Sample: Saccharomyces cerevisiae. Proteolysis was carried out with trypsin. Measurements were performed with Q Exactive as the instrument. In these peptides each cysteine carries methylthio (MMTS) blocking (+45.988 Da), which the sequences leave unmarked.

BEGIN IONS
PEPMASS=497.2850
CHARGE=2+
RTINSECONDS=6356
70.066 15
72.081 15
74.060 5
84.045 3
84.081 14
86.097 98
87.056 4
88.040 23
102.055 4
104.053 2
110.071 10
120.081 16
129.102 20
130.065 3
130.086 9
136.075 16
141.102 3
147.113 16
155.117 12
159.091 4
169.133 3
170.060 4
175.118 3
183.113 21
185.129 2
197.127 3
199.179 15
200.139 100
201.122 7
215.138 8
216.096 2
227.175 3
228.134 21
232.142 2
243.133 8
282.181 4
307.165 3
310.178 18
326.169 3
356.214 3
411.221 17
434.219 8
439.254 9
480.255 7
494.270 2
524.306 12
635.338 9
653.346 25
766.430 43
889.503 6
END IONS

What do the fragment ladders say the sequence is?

Precursor at m/z 497.2850 and 2+, hence neutral mass 992.555 Da.

We read the y series from the C-terminus, starting from water plus a proton (19.018):
y1 147.113: +128.095 = K
y2 310.178: +163.065 = Y
y3 411.221: +101.043 = T
y4 524.306: +113.085 = L/I
y5 653.346: +129.040 = E
y6 766.430: +113.084 = L/I
Between the last y ion and the whole peptide (MH+): 227.13 = possibly A + R, or L/I + N, or Q + V

Partial sequence: [227.13]LELTYK. Any L could be I.

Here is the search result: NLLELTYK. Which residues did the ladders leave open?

Gap 227.13 -> NL (227.127)
Whole peptide: calculated 992.554 Da, measured 992.555.

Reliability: 0.99
Peak annotations:
| m/z | ion |
|---|---|
| 200.139 | a2 |
| 86.097 | imm(L/I) |
| 766.430 | y6 |
| 653.346 | y5 |
| 228.134 | b2 |
| 129.102 | y1-H2O |
| 310.178 | y2 |
| 411.221 | y3 |
| 136.075 | imm(Y) |
| 147.113 | y1 |
| 199.179 | LL-CO internal |
| 84.081 | imm(K-NH3) |
| 524.306 | y4 |
| 635.338 | y5-H2O |
| 130.086 | y1-NH3 |
| 243.133 | LE internal |
| 215.138 | LT internal |
| 74.060 | imm(T) |
| 102.055 | imm(E) |
| 87.056 | a1 |
| 227.175 | LL internal |
| 356.214 | LLE internal |
| 197.127 | LT-H2O internal |
| 84.045 | imm(E-H2O) |